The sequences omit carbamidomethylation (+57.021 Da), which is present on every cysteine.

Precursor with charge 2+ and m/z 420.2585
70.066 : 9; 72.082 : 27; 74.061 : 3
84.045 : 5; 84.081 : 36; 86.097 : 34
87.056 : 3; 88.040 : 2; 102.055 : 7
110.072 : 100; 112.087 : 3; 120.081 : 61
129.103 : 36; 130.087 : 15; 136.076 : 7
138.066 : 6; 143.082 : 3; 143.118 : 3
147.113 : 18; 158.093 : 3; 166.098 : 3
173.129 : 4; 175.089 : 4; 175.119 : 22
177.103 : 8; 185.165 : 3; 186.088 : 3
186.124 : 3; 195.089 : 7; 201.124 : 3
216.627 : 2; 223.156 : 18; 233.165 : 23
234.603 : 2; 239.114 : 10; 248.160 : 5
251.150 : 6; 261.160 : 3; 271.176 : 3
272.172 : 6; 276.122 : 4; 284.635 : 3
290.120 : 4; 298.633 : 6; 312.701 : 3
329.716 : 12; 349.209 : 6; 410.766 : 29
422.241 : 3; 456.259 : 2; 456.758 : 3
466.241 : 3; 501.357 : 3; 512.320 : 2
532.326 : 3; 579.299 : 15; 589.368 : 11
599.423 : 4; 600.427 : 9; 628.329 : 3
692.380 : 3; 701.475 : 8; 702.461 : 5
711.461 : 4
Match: HISTLLR
Match probability: 75%
Competing matches: none
Neutral mass: 838.502 Da
Peak identities:
| m/z | ion |
|---|---|
| 74.061 | imm. T |
| 86.097 | imm. L/I |
| 110.072 | imm. H |
| 112.087 | imm. R-NH3 |
| 158.093 | y1-NH3 |
| 175.119 | y1 |
| 223.156 | a2 |
| 251.150 | b2 |
| 271.176 | y2-NH3 |
| 589.368 | y5 |
| 702.461 | y6 |

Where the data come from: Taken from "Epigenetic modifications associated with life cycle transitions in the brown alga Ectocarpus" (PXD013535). Sampled organism(s): Ectocarpus siliculosus. Enzyme used for proteolysis: trypsin. The peptide ions were fragmented by HCD; the mass spectrometer was Q Exactive HF-X.